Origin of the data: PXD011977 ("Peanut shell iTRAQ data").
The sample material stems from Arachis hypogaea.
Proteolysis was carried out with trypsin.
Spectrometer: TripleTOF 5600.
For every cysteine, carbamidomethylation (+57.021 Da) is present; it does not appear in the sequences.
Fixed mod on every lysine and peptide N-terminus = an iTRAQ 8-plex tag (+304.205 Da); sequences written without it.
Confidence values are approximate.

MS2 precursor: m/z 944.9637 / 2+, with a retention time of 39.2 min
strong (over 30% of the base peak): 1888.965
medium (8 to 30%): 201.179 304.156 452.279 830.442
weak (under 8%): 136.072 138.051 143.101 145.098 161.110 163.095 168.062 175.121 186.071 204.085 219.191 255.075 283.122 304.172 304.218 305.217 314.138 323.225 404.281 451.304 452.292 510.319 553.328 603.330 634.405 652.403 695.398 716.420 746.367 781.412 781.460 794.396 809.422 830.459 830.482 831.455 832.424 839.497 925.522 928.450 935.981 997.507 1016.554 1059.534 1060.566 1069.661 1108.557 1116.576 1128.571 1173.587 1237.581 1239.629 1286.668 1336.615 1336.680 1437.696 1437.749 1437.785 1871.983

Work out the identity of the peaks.
y1: 175.121
y2: 304.156
cleaved tag: 305.217
b1: 452.279
b2: 553.328
b3: 652.403
b4: 781.460
y7: 830.442
y8-17: 928.450
precursor-18(2+): 935.981
b6: 1059.534
b7: 1173.587
y10: 1237.581
b8: 1286.668
y11: 1336.615
y12: 1437.696
precursor: 1888.965

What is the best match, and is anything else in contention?
FTVEYDNLLADER (confidence 0.99)

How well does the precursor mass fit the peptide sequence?
Theory gives m/z 944.9833; the error is then -20.8 ppm.

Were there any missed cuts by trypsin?
Missed sites: 0.